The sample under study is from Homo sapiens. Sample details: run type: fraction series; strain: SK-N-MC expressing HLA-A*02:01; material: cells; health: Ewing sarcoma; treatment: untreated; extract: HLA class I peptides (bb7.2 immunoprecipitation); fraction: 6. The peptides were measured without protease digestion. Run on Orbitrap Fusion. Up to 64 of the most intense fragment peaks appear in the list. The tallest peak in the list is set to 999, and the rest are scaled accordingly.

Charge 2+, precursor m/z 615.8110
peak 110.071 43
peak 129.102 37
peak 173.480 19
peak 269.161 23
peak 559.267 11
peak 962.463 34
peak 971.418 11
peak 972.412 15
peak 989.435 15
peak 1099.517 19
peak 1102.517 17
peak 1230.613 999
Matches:
* KLQDEANYHL | 0.90
Calculated monoisotopic mass: 1229.6041 Da | Mass error: +2.8 ppm | Share of listed intensity explained: 95% | Bonds covered: 4 of 9 | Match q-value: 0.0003 | From protein: Receptor-interacting serine/threonine-protein kinase 1 (RIPK1, Q13546) | Residues: 377-386 | Organism: Homo sapiens | Measured neutral mass: 1229.607 Da | Residues the ladder does not order: Q3-Y8
Peaks accounted for: 1230.613 -> precursor+ | 110.071 -> immonium H | 962.463 -> b8+ | 269.161 -> y2+ | 1099.517 -> b9+ | 1102.517 -> y9+ | 989.435 -> y8+ | 972.412 -> y8-NH3+ | 971.418 -> y8-H2O+